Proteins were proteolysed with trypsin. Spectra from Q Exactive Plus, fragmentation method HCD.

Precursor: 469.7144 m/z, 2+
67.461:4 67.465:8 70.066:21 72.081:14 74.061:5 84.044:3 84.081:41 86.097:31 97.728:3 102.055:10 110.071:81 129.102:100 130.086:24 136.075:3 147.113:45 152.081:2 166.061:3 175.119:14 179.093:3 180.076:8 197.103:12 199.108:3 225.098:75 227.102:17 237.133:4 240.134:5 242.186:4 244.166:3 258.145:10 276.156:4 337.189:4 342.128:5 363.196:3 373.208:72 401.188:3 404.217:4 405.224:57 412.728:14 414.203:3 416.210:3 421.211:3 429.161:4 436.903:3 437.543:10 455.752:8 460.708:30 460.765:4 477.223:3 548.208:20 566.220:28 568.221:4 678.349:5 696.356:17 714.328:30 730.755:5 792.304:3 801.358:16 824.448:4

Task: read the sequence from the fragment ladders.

Precursor record: m/z 469.7144 | charge 2+ | neutral mass 937.414 Da.

y ladder, starting at 19.018 for water plus a proton, read from the C-terminus:
y1 147.113: +128.095 = K
y2 276.156: +129.043 = E
y3 373.208: +97.052 = P
y? 714.328: +341.120 = an unresolved gap
y? 801.358: +87.030 = S
Beyond the last y ion, up to the whole peptide (MH+): 137.06 = H

b series (read from the N-terminus; start 1.007, a proton):
b2 225.098: +224.091 = possibly H + S
b? 566.220: +341.122 = an unresolved gap
b? 792.304: +226.084 = possibly E + P
Subtracting water and the last b ion from MH+: 128.11 = K

These singly charged ions give only part of the sequence: HS[341.122 Da]PEK.

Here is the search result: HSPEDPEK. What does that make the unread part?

The gap of 341.122 is PED, calculated 341.122.
Calculated mass 937.414 Da; observed 937.414 Da.

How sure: almost certain
Marked peaks: imm P (70.066) | imm E-H2O (84.044) | imm K-NH3 (84.081) | imm E (102.055) | imm H (110.071) | y1-H2O (129.102) | y1-NH3 (130.086) | y1 (147.113) | a2 (197.103) | internal PE-CO (199.108) | b2 (225.098) | internal PE (227.102) | y2-H2O (258.145) | y2 (276.156) | internal PED (342.128) | y3 (373.208) | y7^2 (401.188) | internal SPED (429.161) | parent-H2O^2 (460.708) | b5-H2O (548.208) | b5 (566.220) | internal PEDPE (568.221) | y6 (714.328) | b7 (792.304) | y7 (801.358)